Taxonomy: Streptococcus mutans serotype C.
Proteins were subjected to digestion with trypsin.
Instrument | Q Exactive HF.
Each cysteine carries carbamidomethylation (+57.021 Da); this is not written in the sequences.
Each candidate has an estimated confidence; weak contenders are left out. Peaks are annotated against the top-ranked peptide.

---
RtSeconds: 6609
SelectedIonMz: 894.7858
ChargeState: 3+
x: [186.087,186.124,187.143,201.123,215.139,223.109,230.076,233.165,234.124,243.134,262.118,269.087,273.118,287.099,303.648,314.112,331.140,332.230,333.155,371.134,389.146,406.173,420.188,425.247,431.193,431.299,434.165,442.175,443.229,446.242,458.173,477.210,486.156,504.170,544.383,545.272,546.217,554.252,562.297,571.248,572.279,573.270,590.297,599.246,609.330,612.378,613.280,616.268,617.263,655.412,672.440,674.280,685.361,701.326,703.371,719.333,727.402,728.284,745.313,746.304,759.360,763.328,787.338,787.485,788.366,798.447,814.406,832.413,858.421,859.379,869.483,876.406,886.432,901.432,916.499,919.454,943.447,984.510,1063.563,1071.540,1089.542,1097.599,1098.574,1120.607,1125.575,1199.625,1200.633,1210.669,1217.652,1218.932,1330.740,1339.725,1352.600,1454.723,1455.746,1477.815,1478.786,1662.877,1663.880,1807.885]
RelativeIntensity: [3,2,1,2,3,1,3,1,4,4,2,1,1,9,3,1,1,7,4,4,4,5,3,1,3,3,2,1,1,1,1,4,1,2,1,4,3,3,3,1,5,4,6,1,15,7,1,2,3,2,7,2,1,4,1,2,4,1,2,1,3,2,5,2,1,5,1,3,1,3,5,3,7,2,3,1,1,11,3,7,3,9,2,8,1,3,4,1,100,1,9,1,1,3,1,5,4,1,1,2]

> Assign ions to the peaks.
332.230  y3+
431.299  y4+
544.383  y5+
672.440  y6+
916.499  y8+
1063.563  y9+
1120.607  y10+
1217.652  y11+
609.330  y11++
1330.740  y12+
1477.815  y13+
1662.877  y15+
287.099  b3+
434.165  b4+
763.328  b7+
876.406  b8+
1352.600  b13+
655.412  y6-NH3+
1199.625  y11-H2O+
1200.633  y11-NH3+
269.087  b3-H2O+
504.170  b5-NH3+
616.268  b6-H2O+
617.263  b6-NH3+
745.313  b7-H2O+
746.304  b7-NH3+
859.379  b8-NH3+
406.173  a4+
186.087  int GQ
186.124  int GK
201.123  int SL
215.139  int LE-CO
230.076  int DN
234.124  int NF-CO
243.134  int LE
262.118  int NF
273.118  int SGQ
333.155  int GQF
420.188  int SGQF
431.193  int PGFE
446.242  int GQFI
546.217  int PGFED
674.280  int PGFEDQ
1663.880  y15+ 13C

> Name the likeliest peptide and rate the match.
GDNFSLELGSGQFIPGFEDQLVGKK
Chance of being right: 99%
Other contenders: none close

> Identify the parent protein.
Trigger factor (tig, Q8CWZ6), residues 184 to 208.

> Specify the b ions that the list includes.
b3, b4, b7, b8 and b13.